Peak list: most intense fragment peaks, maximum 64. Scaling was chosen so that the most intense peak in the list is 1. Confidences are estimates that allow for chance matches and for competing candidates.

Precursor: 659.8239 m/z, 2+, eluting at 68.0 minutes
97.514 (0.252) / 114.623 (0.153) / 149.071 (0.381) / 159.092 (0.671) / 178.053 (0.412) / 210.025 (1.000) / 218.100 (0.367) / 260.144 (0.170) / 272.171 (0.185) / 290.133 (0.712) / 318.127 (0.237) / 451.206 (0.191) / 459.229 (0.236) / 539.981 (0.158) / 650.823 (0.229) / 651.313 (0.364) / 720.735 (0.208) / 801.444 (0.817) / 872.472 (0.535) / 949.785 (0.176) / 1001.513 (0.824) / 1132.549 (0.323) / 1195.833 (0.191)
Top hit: WMEAPARMKGAA, 90%
Modifications: none; Elemental formula: C57H91N17O15S2; Monoisotopic mass: 1317.6322 Da; Mass error: +0.8 ppm; Explained intensity: 54%; Bond coverage: 4 of 11; Order taken from the database: P5-A12
Annotation: 801.44 y8; 872.47 y9; 1001.51 y10; 1132.55 y11; 318.13 b2; 290.13 a2; 650.82 precursor-H2O^2; 651.31 precursor-NH3^2; 159.09 imm W

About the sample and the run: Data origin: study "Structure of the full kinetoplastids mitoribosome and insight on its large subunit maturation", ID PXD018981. Species in the dataset: Leishmania tarentolae and Trypanosoma cruzi cruzi. The proteins had been digested by trypsin. Which instrument? Q Exactive.